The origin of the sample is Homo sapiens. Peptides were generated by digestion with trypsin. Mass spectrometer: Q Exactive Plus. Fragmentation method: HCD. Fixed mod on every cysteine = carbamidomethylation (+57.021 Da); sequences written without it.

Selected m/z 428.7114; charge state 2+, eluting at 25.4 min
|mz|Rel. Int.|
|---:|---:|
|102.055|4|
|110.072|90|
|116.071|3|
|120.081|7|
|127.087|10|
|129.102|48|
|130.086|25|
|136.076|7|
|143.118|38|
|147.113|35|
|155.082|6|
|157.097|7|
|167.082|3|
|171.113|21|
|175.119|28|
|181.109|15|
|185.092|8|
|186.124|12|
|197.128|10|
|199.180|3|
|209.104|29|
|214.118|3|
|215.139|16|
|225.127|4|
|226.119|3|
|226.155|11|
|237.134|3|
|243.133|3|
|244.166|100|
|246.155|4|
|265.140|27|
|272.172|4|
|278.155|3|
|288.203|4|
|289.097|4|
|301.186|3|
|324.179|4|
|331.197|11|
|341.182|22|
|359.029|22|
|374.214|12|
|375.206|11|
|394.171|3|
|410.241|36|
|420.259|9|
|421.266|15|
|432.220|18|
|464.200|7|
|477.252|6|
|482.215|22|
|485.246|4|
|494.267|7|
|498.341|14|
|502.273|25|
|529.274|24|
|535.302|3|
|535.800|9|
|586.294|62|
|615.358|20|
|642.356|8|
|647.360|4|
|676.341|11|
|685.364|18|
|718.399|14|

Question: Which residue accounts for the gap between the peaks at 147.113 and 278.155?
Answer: They sit 131.042 apart, and that matches methionine (M) (residue mass 131.040).

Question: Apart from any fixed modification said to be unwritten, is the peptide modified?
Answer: No, nothing to report.

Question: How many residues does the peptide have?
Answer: Residues: 7.

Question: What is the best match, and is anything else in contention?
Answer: HAWSPMK (0.98)

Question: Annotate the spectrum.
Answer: y1 +K = 147.11, y2 +M = 278.16, y3 +P = 375.21, b2 +HA = 209.10, b4 +WS = 482.22, y1-18 = 129.10, y1-17 = 130.09, b4-18 = 464.20, a2 = 181.11, immonium H = 110.07